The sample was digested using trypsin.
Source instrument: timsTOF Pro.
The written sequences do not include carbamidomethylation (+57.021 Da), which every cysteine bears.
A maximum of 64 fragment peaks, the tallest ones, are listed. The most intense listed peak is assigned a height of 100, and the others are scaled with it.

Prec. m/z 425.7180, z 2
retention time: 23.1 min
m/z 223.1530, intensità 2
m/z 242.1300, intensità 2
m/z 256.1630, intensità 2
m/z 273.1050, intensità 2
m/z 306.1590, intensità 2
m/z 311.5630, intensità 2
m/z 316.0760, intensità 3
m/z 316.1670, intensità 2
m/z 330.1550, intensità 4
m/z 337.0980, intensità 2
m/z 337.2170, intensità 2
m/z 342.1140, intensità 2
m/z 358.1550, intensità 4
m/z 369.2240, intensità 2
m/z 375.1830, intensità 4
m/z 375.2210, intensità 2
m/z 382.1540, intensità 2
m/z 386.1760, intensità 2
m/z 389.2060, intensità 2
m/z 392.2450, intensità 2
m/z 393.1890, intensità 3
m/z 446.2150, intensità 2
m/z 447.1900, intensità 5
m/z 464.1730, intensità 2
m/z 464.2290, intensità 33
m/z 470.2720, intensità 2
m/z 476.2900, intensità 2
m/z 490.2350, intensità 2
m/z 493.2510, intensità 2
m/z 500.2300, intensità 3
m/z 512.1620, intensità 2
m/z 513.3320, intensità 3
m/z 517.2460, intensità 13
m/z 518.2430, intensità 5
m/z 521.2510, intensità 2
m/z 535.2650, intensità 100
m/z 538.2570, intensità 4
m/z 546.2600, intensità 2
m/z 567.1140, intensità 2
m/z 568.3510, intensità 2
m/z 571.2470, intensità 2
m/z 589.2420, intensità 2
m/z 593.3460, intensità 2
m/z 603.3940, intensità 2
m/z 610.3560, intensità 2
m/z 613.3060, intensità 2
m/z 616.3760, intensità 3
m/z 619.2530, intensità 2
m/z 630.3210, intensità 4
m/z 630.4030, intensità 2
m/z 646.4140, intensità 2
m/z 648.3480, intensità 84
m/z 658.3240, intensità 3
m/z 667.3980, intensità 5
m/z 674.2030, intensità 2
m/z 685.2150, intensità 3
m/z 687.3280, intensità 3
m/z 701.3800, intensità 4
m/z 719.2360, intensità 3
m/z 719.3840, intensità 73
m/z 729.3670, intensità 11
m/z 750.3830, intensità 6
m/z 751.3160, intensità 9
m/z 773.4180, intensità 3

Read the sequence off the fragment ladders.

The precursor at m/z 425.7180, charge 2+, has a neutral mass of 849.421 Da.

y-ion series, C-terminus onward, starting at 19.018 (water plus a proton):
y2 306.1590: +287.1412 = maybe M + R, or T + W; order not shown
y3 393.1890: +87.0300 = S
y4 464.2290: +71.0400 = A
y5 535.2650: +71.0360 = A
y6 648.3480: +113.0830 = L/I
y7 719.3840: +71.0360 = A
Gap from the last y ion to MH+: 131.04 = M

What the steps support is MALAAS{287.1412}; they leave the rest open. Any L could be I.

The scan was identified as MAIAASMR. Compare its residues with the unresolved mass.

287.1412 = MR (calculated 287.142)
Its calculated mass is 849.420 Da, and the precursor gives 849.421.

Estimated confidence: 0.99
Interpreted peaks: {"y5": 535.2650, "y6": 648.3480, "y7": 719.3840, "y4": 464.2290, "y5-NH3": 518.2430, "y7-H2O": 701.3800, "y3-H2O": 375.1830, "y3": 393.1890, "b3": 316.1670, "y2": 306.1590, "y4-H2O": 446.2150, "int(AIA)": 256.1630}